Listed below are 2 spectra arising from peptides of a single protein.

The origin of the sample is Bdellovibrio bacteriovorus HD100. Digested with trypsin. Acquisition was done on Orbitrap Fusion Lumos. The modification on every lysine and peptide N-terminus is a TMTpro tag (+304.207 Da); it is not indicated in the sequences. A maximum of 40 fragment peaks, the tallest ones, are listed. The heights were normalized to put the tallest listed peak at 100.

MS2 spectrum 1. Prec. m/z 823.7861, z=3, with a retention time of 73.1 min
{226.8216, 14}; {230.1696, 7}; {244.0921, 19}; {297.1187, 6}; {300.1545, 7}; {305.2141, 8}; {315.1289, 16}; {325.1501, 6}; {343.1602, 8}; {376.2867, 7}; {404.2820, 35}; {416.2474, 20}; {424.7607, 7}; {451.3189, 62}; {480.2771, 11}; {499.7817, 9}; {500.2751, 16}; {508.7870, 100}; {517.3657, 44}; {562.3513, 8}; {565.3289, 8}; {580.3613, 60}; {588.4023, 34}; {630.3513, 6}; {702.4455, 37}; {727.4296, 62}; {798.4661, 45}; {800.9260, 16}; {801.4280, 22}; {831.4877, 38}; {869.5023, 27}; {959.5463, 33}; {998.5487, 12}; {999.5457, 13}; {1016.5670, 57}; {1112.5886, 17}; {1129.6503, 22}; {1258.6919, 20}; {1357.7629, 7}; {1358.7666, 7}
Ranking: {"VIANEQGIEVNEAAFEK": 0.99}
Interpreted peaks: {"451.3189": "y(1)", "727.4296": "y(3)", "580.3613": "y(2)", "1016.5670": "b(7)", "798.4661": "y(4)", "517.3657": "b(2)", "831.4877": "b(5)", "702.4455": "b(4)", "404.2820": "b(1)", "588.4023": "b(3)", "959.5463": "b(6)", "869.5023": "y(5)", "1129.6503": "b(8)", "1258.6919": "b(9)", "244.0921": "internal NE", "1112.5886": "y(7)", "315.1289": "internal ANE", "999.5457": "b(7)-NH3", "998.5487": "y(6)", "499.7817": "y(6)++", "343.1602": "internal EVN", "562.3513": "y(2)-H2O", "305.2141": "whole tag", "300.1545": "internal GIE", "1358.7666": "b(10) isotope", "1357.7629": "b(10)", "376.2867": "a(1)", "297.1187": "internal ANE-H2O", "325.1501": "internal EVN-H2O"}

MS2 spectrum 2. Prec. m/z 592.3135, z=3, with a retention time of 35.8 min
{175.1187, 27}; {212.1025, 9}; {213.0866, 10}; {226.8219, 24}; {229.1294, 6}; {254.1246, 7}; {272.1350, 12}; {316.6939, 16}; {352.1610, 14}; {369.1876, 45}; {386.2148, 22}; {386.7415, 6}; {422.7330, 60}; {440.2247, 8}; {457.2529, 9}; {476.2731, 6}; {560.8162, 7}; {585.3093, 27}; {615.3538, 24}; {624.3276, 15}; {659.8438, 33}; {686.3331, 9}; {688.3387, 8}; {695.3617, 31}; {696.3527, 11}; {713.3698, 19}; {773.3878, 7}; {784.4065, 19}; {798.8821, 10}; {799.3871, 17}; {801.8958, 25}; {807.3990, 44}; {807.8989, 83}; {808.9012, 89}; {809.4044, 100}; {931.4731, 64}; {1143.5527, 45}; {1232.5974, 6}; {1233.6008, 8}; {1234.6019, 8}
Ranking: {"GGGRPDFAQGAAPNR": 0.99}
Interpreted peaks: {"931.4731": "y(9)", "422.7330": "b(6)++", "1143.5527": "y(11)", "369.1876": "y(3)-NH3", "659.8438": "b(11)++", "695.3617": "b(12)++", "175.1187": "y(1)", "585.3093": "y(6)", "615.3538": "b(4)-NH3", "386.2148": "y(3)", "713.3698": "y(7)", "784.4065": "y(8)", "316.6939": "b(4)++", "624.3276": "b(10)++", "272.1350": "y(2)-NH3", "213.0866": "internal PD", "457.2529": "y(4)", "212.1025": "internal PN", "440.2247": "y(4)-NH3", "476.2731": "b(3)", "229.1294": "y(4)++"}

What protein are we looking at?
Alanine--tRNA ligase (alaS, P61698).

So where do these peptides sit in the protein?
VIANEQGIEVNEAAFEK (418-434), GGGRPDFAQGAAPNR (877-891).

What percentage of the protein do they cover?
Covered: 32 of 907 residues = 4%.